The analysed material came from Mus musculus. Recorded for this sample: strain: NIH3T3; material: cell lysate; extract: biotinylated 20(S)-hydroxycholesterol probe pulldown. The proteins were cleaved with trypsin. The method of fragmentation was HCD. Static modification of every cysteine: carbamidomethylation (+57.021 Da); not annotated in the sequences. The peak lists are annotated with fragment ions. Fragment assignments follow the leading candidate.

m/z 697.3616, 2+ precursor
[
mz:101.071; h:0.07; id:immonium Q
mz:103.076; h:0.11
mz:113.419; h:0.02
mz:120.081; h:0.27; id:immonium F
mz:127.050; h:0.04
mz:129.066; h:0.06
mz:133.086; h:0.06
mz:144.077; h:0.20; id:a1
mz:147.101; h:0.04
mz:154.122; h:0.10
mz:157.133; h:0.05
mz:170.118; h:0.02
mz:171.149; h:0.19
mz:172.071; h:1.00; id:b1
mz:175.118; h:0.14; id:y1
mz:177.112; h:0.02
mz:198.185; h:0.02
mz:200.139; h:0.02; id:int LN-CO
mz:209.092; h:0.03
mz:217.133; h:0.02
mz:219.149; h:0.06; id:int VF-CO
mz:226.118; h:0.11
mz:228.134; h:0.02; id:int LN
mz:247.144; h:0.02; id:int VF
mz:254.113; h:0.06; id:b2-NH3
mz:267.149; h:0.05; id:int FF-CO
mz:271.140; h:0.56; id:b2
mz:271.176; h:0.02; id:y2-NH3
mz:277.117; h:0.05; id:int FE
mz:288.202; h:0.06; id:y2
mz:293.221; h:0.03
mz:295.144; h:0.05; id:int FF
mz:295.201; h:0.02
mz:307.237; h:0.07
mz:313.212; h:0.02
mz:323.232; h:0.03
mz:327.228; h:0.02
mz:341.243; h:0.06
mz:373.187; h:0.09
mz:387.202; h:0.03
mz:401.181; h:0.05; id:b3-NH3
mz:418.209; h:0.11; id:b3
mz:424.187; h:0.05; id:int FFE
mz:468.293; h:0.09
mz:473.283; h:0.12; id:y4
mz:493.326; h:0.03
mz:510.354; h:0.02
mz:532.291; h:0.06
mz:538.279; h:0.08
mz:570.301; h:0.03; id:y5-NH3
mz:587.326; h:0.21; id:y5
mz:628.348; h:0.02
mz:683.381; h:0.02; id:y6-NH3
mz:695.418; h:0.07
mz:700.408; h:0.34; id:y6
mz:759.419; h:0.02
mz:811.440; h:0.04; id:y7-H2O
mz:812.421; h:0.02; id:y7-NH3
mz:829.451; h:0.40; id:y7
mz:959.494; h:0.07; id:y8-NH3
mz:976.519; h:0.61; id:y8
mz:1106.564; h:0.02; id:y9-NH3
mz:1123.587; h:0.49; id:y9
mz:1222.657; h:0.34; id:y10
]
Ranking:
1. (carb)-QVFFELNGQLR (90%)
Modified residues: carbamylation on the N-terminus; Matched intensity: 77%; Backbone bonds with an ion: 9 of 10; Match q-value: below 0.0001; Order not fixed by the main ion series: G8-Q9